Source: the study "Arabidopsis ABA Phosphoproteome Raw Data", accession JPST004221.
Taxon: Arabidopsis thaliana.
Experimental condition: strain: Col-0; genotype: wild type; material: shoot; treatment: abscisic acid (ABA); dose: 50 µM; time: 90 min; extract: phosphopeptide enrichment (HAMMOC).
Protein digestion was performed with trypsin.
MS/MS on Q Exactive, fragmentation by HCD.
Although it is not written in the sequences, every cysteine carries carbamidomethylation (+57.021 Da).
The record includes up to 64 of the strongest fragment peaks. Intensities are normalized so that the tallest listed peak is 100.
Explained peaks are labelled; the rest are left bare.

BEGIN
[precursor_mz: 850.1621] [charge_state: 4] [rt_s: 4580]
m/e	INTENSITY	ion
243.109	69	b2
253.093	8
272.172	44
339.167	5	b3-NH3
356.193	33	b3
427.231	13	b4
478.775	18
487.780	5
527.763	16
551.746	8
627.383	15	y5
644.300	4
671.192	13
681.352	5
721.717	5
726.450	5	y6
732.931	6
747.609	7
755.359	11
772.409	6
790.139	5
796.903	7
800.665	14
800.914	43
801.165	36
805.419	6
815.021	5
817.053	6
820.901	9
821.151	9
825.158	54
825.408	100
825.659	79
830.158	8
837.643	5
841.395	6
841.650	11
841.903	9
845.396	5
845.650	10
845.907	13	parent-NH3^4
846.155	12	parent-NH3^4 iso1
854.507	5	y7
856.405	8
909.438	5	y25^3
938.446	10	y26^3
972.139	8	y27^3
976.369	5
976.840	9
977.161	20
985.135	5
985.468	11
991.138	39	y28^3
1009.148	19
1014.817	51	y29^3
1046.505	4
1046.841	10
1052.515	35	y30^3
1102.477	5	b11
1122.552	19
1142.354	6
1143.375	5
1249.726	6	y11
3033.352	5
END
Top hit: NQLAGTSNSNDQNNHGNGSHTGPQLQVPELLR, probable
PTMs: none; Explained intensity: 32%; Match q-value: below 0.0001; Measured neutral mass: 3396.619 Da